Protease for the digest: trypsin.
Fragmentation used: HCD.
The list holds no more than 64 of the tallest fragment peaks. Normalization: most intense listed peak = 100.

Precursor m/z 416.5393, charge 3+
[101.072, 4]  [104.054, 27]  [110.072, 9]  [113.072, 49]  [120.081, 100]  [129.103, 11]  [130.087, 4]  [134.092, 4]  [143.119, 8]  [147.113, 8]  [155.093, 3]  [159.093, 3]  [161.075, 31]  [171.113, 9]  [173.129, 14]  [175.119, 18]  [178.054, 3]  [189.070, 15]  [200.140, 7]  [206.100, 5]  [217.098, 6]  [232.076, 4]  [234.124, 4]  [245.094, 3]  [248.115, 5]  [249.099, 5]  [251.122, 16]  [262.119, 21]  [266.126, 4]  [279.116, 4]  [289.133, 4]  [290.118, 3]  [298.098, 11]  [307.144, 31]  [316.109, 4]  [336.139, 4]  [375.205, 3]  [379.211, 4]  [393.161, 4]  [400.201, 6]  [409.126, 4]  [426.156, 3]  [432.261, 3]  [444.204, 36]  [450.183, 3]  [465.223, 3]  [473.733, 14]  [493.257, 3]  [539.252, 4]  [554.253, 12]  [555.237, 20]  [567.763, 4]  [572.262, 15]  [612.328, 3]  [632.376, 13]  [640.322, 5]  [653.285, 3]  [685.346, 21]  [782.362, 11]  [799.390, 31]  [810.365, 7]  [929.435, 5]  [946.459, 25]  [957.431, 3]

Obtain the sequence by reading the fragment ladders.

The precursor, m/z 416.5393 with charge state 3+, has neutral mass 1246.596 Da.

y series, C-terminal residue first, counted from water plus a proton (19.018):
y1 147.113: +128.095 = K
y2 307.144: +160.031 = C(+57.02)
y3 444.204: +137.060 = H
y4 572.262: +128.058 = Q
y5 685.346: +113.084 = L/I
y6 799.390: +114.044 = N
y7 946.459: +147.069 = F
The gap from the last y ion to the whole peptide (MH+) is 301.14, which corresponds to a stretch that the mass alone does not identify

Putting the steps together: (301.14 Da)FNLQHC[+57.0215]K. This is not a full sequence. Leu and Ile weigh the same, so both are written L.

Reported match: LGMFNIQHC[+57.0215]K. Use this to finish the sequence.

Gap 301.14 -> LGM (301.146)
Calculated mass 1246.595 Da; observed 1246.596 Da.

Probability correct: 0.99
Peak identities: 101.072: immonium Q; 104.054: immonium M; 110.072: immonium H; 120.081: immonium F; 129.103: y1-H2O+; 130.087: y1-NH3+; 143.119: a2+; 147.113: y1+; 161.075: internal GM-CO; 171.113: b2+; 189.070: internal GM; 234.124: internal FN-CO; 251.122: internal MF-CO; 262.119: internal FN; 266.126: internal QH; 279.116: internal MF; 289.133: y2-H2O+; 290.118: y2-NH3+; 298.098: internal HC[+57.0215]; 307.144: y2+; 336.139: internal GMF; 375.205: internal FNI; 379.211: internal IQH; 393.161: internal MFN; 400.201: y6++; 426.156: internal QHC[+57.0215]; 444.204: y3+; 450.183: internal GMFN; 465.223: y7-NH3++; 473.733: y7++; 493.257: internal NIQH; 539.252: y8++; 554.253: y4-H2O+; 555.237: y4-NH3+; 567.763: y9++; 572.262: y4+; 685.346: y5+; 782.362: y6-NH3+; 799.390: y6+; 929.435: y7-NH3+; 946.459: y7+